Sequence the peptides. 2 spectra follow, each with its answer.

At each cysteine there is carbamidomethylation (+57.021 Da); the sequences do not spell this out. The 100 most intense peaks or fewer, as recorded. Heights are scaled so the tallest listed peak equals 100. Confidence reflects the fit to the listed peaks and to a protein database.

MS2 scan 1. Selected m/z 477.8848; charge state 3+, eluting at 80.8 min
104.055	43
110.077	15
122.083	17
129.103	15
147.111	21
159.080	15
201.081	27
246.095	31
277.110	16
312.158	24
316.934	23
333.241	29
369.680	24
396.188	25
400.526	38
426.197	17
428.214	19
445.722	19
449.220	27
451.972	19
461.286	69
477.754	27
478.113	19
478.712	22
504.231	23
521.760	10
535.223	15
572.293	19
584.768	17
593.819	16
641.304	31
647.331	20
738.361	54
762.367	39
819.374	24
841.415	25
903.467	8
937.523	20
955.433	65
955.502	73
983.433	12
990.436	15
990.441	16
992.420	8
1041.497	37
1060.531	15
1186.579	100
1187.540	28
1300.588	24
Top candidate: MNPVDHPHGGGEGK, probability 99%
Calculated monoisotopic mass: 1430.6361 Da
Matched intensity: 39%
Measured neutral mass: 1430.633 Da
Cleavage: one end was not made by the enzyme
Residues the ladder does not order: P3-V4, D5-H6, G9-G13
Assignments:
y1 147.111
y6 504.231
y7 641.304
y8 738.361
y8^2+ 369.680
y10 990.441
y12 1186.579
y13 1300.588
b2 246.095
b7^2+ 396.188
y1-18 129.103
y7-18^2+ 312.158
y12-18^2+ 584.768
int(NPVD) 426.197
int(PVDH) 449.220
int(PHGGGE) 535.223
imm M 104.055

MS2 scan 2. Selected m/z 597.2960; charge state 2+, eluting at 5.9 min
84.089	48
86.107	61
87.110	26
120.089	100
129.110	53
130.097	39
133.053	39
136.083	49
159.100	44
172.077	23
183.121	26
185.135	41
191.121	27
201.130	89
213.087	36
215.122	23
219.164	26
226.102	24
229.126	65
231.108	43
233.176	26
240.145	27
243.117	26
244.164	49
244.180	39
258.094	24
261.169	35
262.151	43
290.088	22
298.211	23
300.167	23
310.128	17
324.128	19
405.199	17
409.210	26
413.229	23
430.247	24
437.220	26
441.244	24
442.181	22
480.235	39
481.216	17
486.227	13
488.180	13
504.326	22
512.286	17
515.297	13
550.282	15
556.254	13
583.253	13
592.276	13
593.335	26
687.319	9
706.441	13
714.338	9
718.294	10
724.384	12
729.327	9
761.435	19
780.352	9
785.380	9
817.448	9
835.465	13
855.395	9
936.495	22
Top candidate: CPTEIIAFDK, probability 90%
Calculated monoisotopic mass: 1192.5798 Da
Matched intensity: 12%
Measured neutral mass: 1192.577 Da
Cleavage: one end was not made by the enzyme
Residues the ladder does not order: C1-P2, F8-K10
Assignments:
y3 409.210
y4 480.235
y5 593.335
y6 706.441
y7 835.465
y8 936.495
b2 258.094
b4 488.180
b6 714.338
b7 785.380
y7-18 817.448
b5-18 583.253

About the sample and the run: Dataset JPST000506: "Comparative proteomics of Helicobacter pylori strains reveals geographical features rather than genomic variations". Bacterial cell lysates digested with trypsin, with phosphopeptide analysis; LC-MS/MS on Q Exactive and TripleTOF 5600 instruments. For digestion, trypsin was used.